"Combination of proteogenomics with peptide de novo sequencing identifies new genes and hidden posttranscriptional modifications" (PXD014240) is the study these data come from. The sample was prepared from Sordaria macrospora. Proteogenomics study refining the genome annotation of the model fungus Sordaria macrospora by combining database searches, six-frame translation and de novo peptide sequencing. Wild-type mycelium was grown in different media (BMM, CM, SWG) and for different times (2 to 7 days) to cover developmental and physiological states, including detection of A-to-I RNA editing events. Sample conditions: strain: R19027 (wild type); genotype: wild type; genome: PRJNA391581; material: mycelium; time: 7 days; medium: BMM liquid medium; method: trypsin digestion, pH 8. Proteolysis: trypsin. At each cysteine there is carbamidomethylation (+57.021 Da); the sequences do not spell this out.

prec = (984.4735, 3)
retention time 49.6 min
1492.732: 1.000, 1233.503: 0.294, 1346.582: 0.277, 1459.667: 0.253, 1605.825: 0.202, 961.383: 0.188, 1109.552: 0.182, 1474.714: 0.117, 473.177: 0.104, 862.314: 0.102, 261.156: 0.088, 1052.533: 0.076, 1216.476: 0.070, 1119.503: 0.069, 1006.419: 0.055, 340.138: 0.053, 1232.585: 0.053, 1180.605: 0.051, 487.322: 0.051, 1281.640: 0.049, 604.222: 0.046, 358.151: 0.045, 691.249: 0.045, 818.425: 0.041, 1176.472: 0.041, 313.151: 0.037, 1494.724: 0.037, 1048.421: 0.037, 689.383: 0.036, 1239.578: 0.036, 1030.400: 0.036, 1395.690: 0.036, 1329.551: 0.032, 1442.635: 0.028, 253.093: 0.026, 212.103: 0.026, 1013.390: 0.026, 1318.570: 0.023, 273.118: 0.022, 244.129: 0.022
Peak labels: 212.103 is internal PN, 244.129 is y2-NH3, 253.093 is internal HD, 261.156 is y2, 273.118 is internal SQG, 313.151 is internal PNT, 340.138 is b3-H2O, 358.151 is b3, 473.177 is b4, 487.322 is y4, 604.222 is b5, 689.383 is y6, 691.249 is b6, 818.425 is y7, 862.314 is b8, 961.383 is b9, 1030.400 is b10-H2O, 1048.421 is b10, 1052.533 is y9, 1109.552 is y10, 1176.472 is b11, 1180.605 is y11, 1216.476 is b12-NH3, 1233.503 is b12, 1281.640 is y12, 1329.551 is b13-NH3, 1346.582 is b13, 1395.690 is y13, 1442.635 is b14-NH3, 1459.667 is b14, 1474.714 is y14-H2O, 1492.732 is y14, 1605.825 is y15
Suggested sequence: GYHDMSGNVSQGILPNTAGPHESDLLNK (confidence 99%)
Formula: C125H195N37O44S; Precursor mass error: +3.6 ppm; Matched intensity: 93%; Backbone bonds with an ion: 20 of 27; Measured neutral mass: 2950.399 Da; Residues the ladder does not order: G1-H3, G7-N8, P20-H21, S23-D24, N27-K28